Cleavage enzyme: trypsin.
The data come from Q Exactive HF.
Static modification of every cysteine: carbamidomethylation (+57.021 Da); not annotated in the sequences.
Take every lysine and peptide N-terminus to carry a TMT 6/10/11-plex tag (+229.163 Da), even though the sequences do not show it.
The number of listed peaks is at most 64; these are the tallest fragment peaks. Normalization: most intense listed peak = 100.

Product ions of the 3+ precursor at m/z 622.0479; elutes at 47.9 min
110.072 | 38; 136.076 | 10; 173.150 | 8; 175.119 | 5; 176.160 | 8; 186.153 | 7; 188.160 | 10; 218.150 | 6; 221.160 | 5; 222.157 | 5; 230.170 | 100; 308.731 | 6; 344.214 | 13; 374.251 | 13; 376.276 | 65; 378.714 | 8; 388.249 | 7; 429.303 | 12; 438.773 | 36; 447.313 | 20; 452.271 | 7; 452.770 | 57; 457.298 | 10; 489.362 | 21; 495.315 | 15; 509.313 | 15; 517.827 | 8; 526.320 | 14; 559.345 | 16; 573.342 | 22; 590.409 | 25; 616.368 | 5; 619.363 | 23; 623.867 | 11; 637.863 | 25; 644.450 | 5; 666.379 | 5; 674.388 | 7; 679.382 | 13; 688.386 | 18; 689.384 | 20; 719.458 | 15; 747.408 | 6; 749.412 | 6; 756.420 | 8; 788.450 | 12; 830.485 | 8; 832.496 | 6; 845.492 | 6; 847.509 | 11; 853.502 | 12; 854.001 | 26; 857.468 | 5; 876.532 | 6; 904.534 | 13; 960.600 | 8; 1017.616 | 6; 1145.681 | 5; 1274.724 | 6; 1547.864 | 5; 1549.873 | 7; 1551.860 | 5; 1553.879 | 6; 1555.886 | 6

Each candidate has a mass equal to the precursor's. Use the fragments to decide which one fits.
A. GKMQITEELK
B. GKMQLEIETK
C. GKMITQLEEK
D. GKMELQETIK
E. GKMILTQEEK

(D)
A count of matched b and y ions gives 8 for A, 7 for B, 5 for C, 17 for D and 3 for E.

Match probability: 0.99
Peak assignments:
376.276: y1
489.362: y2
590.409: y3
719.458: y4
847.509: y5
960.600: y6
644.450: b2
388.249: b3²⁺
904.534: b4
452.770: b4²⁺
1017.616: b5
509.313: b5²⁺
1145.681: b6
573.342: b6²⁺
1274.724: b7
637.863: b7²⁺
688.386: b8²⁺
830.485: y5-NH3
679.382: b8-H2O²⁺
616.368: precursor-NH3³⁺
230.170: tag ion